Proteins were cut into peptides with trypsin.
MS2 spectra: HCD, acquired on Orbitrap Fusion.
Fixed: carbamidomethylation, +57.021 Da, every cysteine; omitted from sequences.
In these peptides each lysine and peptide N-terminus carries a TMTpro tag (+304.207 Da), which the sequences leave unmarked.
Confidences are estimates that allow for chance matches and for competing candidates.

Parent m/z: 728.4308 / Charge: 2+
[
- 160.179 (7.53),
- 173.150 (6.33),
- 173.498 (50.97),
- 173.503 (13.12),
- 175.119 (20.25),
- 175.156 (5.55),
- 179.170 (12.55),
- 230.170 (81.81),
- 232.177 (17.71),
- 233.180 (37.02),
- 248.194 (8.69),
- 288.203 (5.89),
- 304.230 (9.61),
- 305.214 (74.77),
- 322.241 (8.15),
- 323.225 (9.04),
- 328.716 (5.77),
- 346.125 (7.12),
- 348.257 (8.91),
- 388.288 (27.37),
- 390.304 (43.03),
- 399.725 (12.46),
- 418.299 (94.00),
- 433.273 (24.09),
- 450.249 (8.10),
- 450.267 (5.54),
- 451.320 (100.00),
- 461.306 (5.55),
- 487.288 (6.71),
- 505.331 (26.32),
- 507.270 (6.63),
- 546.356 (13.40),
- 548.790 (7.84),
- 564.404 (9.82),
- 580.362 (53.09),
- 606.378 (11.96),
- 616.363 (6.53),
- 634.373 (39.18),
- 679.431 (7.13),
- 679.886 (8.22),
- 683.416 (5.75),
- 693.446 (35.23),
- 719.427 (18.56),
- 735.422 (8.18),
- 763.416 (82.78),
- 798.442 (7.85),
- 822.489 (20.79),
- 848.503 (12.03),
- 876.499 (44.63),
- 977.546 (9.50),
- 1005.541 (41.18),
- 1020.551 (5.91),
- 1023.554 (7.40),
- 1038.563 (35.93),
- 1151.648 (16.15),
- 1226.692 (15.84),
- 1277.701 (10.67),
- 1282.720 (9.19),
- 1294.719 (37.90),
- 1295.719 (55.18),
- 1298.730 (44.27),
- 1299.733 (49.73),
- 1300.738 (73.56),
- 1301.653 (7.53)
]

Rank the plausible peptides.
LSEEIEK
Confidence in the match: 0.95

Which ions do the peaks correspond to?
451.32,y1
418.30,b1
763.42,b4
305.21,cleaved tag
580.36,y2
876.50,b5
390.30,a1
1005.54,b6
634.37,b3
1038.56,y6
693.45,y3
505.33,b2
822.49,y4
719.43,precursor-H2O 2+
848.50,a5
606.38,a3
977.55,a6
735.42,a4
346.13,int(SEE)
616.36,b3-H2O
1020.55,y6-H2O

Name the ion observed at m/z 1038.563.
Ion: y6. m/z: 1038.563. Corresponds to the last 6 residues (SEEIEK), charge 1+.